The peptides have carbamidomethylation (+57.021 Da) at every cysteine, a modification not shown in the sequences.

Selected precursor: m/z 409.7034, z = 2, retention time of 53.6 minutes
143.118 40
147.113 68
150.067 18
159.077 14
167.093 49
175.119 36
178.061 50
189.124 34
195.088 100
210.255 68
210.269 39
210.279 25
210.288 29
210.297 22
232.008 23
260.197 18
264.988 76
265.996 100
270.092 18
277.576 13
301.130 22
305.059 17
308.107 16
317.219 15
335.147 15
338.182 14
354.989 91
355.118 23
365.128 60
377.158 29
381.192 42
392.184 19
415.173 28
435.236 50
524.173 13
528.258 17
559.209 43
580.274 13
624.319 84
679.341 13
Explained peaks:
b2: 195.088
y5: 624.319
y1: 147.113
internal-CFG: 365.128
a2: 167.093
b5: 559.209
y6 2+: 381.192
b3: 355.118
y2: 260.197
y3: 317.219
Best hit: GHCFGIK 0.99
Modifications: only the fixed ones
Bond coverage: 6 of 6
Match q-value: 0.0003
Source protein: SPARC-like protein 1 (Sparcl1, P70663)
Residues: 634-640
Termini: one end was not made by the enzyme

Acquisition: The sample was prepared from Mus musculus. Sample conditions: material: cerebrospinal fluid. Protease: trypsin. Note that the data were acquired on Q Exactive HF with HCD fragmentation.